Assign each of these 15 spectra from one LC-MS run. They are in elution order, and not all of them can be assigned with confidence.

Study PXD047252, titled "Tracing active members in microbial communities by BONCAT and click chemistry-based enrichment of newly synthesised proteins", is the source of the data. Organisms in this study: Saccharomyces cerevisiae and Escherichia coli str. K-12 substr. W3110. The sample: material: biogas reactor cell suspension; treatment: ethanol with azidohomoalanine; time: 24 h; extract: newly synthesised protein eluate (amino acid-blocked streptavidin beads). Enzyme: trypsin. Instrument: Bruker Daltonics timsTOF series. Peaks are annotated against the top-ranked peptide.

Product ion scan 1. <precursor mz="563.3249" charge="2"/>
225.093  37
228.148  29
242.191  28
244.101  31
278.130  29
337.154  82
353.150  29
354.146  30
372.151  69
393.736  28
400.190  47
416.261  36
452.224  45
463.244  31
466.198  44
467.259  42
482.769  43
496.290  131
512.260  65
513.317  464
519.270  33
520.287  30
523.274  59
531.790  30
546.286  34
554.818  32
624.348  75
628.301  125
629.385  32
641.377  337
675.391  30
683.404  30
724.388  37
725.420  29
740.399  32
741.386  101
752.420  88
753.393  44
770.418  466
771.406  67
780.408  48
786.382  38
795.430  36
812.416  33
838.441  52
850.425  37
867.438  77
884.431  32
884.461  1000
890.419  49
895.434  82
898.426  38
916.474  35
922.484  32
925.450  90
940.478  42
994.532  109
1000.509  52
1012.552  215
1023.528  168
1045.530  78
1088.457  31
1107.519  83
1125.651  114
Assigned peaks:
- b2, 242.191
- internal NEQ, 372.151
- y3, 416.261
- b4-H2O, 467.259
- y4-NH3, 496.290
- y4, 513.317
- prec-NH3(2+), 554.818
- y5-NH3, 624.348
- y5, 641.377
- y6-NH3, 753.393
- y6, 770.418
- b7, 838.441
- y7-NH3, 867.438
- y7, 884.461
- y8-H2O, 994.532
- y8, 1012.552
Sequence: LKNEQPQIR
Certainty: firm
Formula: C48H84N16O15; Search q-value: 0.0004; Protein match: Intermembrane phospholipid transport system binding protein MlaC (mlaC, P0ADV7)

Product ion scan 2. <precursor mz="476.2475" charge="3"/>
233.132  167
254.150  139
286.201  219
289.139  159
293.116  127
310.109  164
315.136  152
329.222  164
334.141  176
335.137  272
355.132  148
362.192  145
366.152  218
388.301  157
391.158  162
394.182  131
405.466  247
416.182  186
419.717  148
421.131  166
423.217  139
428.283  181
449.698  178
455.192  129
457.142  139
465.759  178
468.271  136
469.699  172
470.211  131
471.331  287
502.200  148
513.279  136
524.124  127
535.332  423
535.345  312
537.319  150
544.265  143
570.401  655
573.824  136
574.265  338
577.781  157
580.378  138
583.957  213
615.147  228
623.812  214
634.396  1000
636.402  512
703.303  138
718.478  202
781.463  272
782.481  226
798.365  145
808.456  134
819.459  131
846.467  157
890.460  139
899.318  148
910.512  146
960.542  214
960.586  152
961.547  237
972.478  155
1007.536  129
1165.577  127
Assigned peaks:
- y4-CH4SO, 471.331
- y4, 535.332
- y5-CH4SO, 570.401
- y5, 634.396
- y6, 781.463
- y7, 910.512
- y8-NH3, 1007.536
Sequence: TTAENEFVM[Oxidation]LKK
Certainty: good
Formula: C62H103N15O21S; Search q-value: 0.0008; Protein match: Keratin, type II cytoskeletal 5 (KRT5, P13647)

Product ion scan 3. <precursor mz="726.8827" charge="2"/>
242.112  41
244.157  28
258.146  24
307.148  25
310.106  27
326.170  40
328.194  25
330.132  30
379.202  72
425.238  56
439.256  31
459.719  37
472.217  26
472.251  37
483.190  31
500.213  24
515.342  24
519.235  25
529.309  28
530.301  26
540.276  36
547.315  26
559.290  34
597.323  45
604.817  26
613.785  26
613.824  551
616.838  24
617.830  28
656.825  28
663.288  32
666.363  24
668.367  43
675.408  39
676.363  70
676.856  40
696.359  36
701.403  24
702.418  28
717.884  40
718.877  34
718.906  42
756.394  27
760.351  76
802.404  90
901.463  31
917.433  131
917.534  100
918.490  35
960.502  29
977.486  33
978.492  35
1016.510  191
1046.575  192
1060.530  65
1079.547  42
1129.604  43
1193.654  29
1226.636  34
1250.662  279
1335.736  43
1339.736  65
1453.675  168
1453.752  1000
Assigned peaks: no ion series assigned
Sequence: unidentified

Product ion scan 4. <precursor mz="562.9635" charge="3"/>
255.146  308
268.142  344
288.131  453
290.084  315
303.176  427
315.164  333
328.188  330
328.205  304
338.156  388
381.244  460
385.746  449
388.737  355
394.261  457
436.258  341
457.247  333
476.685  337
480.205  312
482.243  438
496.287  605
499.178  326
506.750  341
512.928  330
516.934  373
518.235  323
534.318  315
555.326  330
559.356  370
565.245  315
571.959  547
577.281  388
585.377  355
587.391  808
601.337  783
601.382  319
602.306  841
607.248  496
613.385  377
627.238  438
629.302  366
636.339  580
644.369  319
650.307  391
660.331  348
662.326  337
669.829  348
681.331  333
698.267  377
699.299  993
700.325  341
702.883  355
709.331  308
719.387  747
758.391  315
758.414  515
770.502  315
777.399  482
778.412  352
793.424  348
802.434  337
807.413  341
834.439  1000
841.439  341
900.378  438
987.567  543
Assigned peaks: no ion series assigned
Sequence: not identified

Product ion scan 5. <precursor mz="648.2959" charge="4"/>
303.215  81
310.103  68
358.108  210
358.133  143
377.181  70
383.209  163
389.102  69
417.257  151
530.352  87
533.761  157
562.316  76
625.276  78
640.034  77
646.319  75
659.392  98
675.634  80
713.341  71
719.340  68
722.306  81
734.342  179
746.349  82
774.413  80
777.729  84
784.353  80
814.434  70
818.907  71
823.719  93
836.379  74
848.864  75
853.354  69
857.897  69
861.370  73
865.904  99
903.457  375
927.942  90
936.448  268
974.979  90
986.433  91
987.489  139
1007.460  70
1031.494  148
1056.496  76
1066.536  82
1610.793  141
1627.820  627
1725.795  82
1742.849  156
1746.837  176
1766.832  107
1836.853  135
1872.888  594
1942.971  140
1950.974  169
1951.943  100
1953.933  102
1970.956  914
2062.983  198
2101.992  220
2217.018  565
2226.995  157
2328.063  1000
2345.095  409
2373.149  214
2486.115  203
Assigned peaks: no ion series assigned
Sequence: no confident match

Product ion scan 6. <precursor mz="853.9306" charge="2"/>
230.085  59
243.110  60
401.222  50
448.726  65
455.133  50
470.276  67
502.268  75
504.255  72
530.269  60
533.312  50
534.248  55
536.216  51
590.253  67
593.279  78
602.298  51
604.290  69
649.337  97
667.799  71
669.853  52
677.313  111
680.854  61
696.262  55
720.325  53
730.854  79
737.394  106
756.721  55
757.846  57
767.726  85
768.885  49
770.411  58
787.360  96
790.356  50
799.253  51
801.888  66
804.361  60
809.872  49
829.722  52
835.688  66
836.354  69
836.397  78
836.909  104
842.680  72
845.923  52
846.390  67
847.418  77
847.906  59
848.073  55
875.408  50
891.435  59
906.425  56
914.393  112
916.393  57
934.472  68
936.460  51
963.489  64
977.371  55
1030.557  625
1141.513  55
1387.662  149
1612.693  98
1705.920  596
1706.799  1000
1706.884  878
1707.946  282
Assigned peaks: no ion series assigned
Sequence: unknown

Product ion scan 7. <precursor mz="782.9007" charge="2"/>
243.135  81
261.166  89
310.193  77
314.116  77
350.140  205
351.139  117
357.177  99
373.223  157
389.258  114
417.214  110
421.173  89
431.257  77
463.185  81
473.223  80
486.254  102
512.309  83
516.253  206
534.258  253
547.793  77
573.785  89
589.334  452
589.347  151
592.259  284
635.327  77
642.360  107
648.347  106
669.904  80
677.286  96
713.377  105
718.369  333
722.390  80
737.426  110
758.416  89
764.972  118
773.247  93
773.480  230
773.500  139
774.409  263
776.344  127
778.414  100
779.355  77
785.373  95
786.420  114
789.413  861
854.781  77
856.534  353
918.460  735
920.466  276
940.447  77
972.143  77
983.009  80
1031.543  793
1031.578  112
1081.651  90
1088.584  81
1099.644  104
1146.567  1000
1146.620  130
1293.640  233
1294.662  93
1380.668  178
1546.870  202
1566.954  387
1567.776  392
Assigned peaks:
- internal TDFG, 421.173
- b5-H2O, 516.253
- b5, 534.258
- b7, 718.369
- b8, 789.413
- y9, 918.460
- y10, 1031.543
- y11, 1088.584
Sequence: LTDFGLAAGTISNER
Certainty: tentative

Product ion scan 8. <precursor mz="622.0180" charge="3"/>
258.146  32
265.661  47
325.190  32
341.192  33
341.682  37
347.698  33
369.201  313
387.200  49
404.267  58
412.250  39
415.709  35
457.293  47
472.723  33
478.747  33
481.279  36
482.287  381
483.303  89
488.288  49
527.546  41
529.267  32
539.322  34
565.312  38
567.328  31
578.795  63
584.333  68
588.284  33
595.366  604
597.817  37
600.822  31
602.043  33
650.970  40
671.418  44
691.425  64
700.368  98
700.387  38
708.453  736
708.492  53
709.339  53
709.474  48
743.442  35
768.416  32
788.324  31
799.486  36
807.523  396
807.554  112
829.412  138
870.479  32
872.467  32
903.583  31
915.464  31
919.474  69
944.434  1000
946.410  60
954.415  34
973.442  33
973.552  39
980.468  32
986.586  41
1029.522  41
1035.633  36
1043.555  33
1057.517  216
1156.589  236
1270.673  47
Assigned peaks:
- b3, 387.200
- y4, 482.287
- b10(2+), 578.795
- y5, 595.366
- y6-NH3, 691.425
- y6, 708.453
- b10, 1156.589
Sequence: ETRNEDIAARLIGHIR
Certainty: tentative

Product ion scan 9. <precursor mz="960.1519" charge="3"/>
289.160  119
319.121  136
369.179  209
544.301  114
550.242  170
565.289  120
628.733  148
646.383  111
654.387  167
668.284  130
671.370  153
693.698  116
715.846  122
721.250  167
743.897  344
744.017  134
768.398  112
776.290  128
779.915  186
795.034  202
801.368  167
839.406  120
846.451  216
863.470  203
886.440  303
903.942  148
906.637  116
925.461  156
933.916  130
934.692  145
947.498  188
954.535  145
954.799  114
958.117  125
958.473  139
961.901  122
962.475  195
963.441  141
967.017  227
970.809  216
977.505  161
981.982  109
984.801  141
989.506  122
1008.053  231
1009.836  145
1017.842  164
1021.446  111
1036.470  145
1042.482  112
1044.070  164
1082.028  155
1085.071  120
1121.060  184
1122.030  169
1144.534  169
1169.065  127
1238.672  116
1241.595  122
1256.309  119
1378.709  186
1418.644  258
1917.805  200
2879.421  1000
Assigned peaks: no ion series assigned
Sequence: not identified

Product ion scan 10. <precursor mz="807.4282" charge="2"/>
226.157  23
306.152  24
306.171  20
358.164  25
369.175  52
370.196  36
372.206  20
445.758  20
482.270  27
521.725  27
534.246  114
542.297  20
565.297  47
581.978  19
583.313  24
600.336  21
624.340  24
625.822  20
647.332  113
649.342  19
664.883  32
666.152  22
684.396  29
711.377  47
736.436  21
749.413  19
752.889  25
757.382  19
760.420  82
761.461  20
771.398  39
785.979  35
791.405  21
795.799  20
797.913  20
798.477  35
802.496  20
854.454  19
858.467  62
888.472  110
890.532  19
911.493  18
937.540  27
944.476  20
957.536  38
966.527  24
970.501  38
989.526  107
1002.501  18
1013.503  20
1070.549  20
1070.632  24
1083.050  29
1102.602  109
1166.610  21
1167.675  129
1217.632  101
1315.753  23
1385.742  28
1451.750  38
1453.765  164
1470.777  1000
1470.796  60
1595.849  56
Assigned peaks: no ion series assigned
Sequence: none found

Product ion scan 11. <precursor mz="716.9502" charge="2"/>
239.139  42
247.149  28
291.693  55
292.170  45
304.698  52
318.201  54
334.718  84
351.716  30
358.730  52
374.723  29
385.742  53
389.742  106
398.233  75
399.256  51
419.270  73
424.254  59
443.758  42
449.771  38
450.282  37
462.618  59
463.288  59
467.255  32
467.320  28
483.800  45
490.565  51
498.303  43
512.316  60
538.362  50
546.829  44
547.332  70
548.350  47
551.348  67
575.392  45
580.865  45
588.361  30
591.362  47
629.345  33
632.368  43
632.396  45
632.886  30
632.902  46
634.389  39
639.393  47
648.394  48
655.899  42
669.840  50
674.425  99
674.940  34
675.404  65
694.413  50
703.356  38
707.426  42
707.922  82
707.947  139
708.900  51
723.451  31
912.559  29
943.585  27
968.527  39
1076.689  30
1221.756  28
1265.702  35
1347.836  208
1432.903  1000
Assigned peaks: no ion series assigned
Sequence: unknown

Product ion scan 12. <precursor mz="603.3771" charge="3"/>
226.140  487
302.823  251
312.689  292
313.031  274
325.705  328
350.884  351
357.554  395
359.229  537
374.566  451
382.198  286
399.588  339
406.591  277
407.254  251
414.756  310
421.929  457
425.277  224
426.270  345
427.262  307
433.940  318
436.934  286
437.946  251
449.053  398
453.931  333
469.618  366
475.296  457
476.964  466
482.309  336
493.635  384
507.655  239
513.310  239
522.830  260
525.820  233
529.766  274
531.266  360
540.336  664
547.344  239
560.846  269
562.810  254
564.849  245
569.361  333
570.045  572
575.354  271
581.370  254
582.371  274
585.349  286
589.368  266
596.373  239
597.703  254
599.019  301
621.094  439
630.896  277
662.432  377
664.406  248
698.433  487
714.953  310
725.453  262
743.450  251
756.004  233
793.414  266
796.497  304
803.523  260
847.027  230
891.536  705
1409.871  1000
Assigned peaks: no ion series assigned
Sequence: unknown

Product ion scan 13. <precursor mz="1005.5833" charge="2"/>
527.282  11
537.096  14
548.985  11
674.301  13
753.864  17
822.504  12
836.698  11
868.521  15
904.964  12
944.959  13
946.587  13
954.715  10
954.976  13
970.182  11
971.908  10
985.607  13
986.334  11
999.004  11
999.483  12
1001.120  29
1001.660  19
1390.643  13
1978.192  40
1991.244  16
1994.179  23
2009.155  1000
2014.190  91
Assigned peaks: no ion series assigned
Sequence: not identified

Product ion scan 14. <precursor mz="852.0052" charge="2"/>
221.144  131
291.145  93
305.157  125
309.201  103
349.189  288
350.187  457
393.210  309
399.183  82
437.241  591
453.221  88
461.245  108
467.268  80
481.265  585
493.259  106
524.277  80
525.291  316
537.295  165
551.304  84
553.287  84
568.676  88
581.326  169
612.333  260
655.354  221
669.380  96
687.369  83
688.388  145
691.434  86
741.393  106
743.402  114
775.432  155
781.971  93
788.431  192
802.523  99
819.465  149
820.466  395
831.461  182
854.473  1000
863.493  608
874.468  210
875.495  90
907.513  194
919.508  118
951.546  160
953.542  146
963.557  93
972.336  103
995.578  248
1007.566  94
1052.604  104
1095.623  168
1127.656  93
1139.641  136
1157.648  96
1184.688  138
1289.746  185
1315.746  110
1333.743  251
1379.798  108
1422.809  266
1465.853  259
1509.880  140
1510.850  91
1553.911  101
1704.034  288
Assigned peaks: no ion series assigned
Sequence: no confident match

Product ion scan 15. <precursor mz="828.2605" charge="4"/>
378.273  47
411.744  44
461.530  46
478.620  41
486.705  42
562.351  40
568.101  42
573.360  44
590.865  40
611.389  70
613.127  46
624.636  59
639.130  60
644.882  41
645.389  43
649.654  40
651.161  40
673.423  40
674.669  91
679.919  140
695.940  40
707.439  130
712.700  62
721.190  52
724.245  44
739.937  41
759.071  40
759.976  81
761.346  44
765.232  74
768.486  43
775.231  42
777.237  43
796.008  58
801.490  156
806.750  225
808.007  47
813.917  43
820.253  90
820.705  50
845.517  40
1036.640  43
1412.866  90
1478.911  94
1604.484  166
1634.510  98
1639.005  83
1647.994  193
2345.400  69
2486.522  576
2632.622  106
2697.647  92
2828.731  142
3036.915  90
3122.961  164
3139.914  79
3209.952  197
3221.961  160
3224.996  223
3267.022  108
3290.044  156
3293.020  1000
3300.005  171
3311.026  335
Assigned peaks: no ion series assigned
Sequence: unidentified